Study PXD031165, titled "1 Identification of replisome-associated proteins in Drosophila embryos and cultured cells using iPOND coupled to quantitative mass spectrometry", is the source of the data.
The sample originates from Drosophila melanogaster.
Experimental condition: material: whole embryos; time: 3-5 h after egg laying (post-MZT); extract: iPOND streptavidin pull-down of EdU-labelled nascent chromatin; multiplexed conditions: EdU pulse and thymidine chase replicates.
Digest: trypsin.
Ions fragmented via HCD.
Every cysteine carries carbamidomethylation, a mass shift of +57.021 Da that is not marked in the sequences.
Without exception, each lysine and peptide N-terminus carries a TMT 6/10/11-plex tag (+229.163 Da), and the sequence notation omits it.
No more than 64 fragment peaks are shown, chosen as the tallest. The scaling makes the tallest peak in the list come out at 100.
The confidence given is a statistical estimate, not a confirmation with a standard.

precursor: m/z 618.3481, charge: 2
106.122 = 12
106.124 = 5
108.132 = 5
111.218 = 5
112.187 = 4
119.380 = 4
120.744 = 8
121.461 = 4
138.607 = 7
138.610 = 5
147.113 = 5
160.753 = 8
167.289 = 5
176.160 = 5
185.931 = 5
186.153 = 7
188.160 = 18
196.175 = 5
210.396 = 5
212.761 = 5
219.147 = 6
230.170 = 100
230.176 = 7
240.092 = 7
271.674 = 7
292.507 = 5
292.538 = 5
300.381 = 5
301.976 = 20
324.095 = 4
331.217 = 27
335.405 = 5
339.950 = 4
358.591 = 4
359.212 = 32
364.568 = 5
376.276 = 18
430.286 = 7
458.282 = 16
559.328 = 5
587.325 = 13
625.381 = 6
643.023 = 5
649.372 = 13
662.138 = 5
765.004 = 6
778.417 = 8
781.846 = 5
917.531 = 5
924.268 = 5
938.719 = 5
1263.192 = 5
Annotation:
y1 +K 376.276
y4 +SGE 649.372
y5 +E 778.417
b1 +E 359.212
b2 +V 458.282
b3 +E 587.325
a1 331.217
a2 430.286
a3 559.328
cleaved tag 230.170
Sequence: EVESGEK
Assignment confidence: 0.85
PTMs: only the fixed ones | Molecular formula: C47[13C]8H92N10[15N]2O19 | Calculated mass: 1234.6811 Da | Bond coverage: 4 of 6 | Source protein: RE31520p (Dmel\CG9667, Q9VHV6) | Residues: 20-26 | Protein's organism: Drosophila melanogaster